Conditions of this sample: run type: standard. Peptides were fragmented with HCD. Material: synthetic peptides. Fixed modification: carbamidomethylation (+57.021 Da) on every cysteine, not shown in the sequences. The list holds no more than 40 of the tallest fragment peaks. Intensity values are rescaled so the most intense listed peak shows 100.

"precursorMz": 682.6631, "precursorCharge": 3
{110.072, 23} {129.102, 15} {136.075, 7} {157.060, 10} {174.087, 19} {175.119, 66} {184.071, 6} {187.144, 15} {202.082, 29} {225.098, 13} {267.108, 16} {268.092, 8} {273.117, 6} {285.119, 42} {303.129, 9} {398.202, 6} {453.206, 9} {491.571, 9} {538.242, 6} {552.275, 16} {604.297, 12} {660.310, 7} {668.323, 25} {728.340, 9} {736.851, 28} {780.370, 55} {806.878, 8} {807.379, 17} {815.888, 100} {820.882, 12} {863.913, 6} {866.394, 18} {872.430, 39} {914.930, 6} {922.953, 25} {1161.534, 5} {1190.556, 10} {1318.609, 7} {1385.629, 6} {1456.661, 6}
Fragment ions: 175.119 y1, 453.206 y3, 552.275 y4, 866.394 y7, 604.297 y10++, 668.323 y11++, 736.851 y12++, 780.370 y13++, 815.888 y14++, 872.430 y15++, 922.953 y16++, 202.082 b2, 303.129 b3, 273.117 y2-NH3, 1190.556 y10-NH3, 1318.609 y11-NH3, 728.340 y12-NH3++, 806.878 y14-H2O++, 807.379 y14-NH3++, 863.913 y15-NH3++, 184.071 b2-H2O, 285.119 b3-H2O, 398.202 b4-H2O, 174.087 a2, 225.098 int(SH), 110.072 Imm-H, 136.075 Imm-Y
Candidate sequences:
1. NSTIASHQNARGQEVYDR	0.99
Molecular formula: C83H132N30O31
Calculated monoisotopic mass: 2044.9675 Da
Explained intensity: 83%
Bonds covered: 11 of 17
Stretches of unproven order: N1-S2, N9-R11, G12-E14, Y16-D17